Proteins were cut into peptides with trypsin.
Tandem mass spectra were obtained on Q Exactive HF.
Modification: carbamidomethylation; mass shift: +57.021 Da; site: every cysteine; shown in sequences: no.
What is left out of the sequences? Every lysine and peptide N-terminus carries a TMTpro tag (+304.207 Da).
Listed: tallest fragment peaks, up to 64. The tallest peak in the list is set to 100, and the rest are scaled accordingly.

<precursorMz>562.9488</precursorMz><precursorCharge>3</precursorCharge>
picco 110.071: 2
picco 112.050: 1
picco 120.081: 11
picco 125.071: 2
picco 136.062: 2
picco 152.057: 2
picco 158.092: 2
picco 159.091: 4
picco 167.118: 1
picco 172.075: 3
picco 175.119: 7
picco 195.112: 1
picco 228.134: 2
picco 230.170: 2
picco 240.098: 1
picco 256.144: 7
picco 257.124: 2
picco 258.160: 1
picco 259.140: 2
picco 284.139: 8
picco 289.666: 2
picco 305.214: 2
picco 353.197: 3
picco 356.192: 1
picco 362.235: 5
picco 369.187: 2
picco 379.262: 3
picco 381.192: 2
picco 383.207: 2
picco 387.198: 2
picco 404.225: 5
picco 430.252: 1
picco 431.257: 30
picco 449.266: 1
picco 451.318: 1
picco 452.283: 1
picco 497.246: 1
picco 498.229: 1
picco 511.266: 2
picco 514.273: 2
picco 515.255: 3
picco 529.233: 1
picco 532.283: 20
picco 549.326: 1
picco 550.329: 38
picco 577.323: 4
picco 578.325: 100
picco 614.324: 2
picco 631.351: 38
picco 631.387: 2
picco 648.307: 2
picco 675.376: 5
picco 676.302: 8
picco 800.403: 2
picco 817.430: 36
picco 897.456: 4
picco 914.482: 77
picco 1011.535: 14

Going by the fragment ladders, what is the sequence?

Precursor at m/z 562.9488 and 3+, hence neutral mass 1685.825 Da.

y-ion ladder, read starting at the C-terminus, from H2O plus a proton (19.018):
y1 175.119: +156.101 = R
y3 404.225: +229.106 = a gap (could be Q + T, in either order)
y4 532.283: +128.058 = Q
y5 631.351: +99.068 = V
y6 817.430: +186.079 = W
y7 914.482: +97.052 = P
y8 1011.535: +97.053 = P
Taking the last y ion from MH+ leaves 675.30 = residues not identified by this step

Starting from a proton (1.007), the b series reads from the N-terminus:
b1 362.235: +361.228 = G with the terminal +304.21
b2 529.233: +166.998 = S(+79.97)
b3 676.302: +147.069 = F

Partial sequence: GS[+79.9663]FPPWVQ[229.106 Da]R.

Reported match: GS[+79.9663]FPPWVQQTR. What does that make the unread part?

229.106: QT, 229.106 by calculation
Total: 1685.825 Da calculated, 1685.825 Da from the precursor.

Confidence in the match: 99%
Peak identities: 120.08 = imm. F, 158.09 = y1-NH3, 159.09 = imm. W, 167.12 = internal-PP-CO, 175.12 = y1, 195.11 = internal-PP, 228.13 = internal-VQ, 256.14 = internal-PW-CO, 257.12 = internal-QQ, 259.14 = y2-NH3, 284.14 = internal-PW, 305.21 = cleaved tag, 356.19 = internal-VQQ, 362.24 = b1, 381.19 = internal-PPW, 383.21 = internal-PWV, 387.20 = y3-NH3, 404.23 = y3, 431.26 = b2-H3PO4, 511.27 = internal-PWVQ, 514.27 = y4-H2O, 515.26 = y4-NH3, 529.23 = b2, 532.28 = y4, 578.33 = b3-H3PO4, 614.32 = y5-NH3, 631.35 = y5, 648.31 = a3, 675.38 = b4-H3PO4, 676.30 = b3, 800.40 = y6-NH3, 817.43 = y6, 897.46 = y7-NH3, 914.48 = y7, 1011.54 = y8